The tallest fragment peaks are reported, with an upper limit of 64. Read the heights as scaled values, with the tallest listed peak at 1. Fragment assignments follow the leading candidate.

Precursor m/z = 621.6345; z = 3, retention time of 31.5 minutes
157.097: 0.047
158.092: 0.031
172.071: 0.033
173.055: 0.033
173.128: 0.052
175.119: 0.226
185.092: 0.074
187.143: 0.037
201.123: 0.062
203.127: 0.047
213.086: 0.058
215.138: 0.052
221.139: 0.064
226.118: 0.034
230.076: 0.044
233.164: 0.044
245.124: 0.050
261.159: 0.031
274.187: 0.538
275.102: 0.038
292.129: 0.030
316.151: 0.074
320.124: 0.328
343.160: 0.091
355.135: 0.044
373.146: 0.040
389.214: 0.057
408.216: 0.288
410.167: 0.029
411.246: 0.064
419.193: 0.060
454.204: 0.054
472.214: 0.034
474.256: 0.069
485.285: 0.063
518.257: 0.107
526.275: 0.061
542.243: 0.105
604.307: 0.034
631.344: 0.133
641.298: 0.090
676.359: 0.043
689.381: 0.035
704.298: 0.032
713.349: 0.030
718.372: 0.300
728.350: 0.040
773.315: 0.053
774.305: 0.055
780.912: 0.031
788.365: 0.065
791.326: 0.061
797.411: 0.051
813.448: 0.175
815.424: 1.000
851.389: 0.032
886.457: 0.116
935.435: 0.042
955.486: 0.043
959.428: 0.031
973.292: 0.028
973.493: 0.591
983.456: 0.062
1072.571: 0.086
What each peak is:
ion	m/z
y1	175.119
y2	274.187
y3	389.214
y4	518.257
y5	631.344
y6	718.372
y7	815.424
y7++	408.216
y8	886.457
y9	973.493
y10	1072.571
b2	173.055
b3	320.124
b4	419.193
b7	704.298
b8	791.326
y1-NH3	158.092
y7-H2O	797.411
y9-H2O	955.486
b8-H2O	773.315
b8-NH3	774.305
b10-H2O	959.428
a3	292.129
internal VG	157.097
internal GN	172.071
internal SI-CO	173.128
internal PS	185.092
internal SI	201.123
internal SAPS	343.160
internal GNNS	373.146
internal PSIED	542.243
Potential peptides:
1. DGFVGNNSVSAPSIEDVR - very strong
Modifications: none
Mass error: +0.6 ppm
Explained intensity: 74%
Source protein: Plasminogen activator inhibitor 1 RNA-binding protein-like isoform X1 (LOC104222626, A0A1U7W0P3)
Residues the ladder does not order: D1-G2, G5-N7

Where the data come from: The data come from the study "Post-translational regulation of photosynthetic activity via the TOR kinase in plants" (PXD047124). The specimen is from Nicotiana benthamiana. Sample conditions: material: leaf; treatment: AZD-8055 (TOR inhibitor); dose: 10 µM. The proteins underwent trypsin digestion. Instrument: Q Exactive; fragmentation: HCD.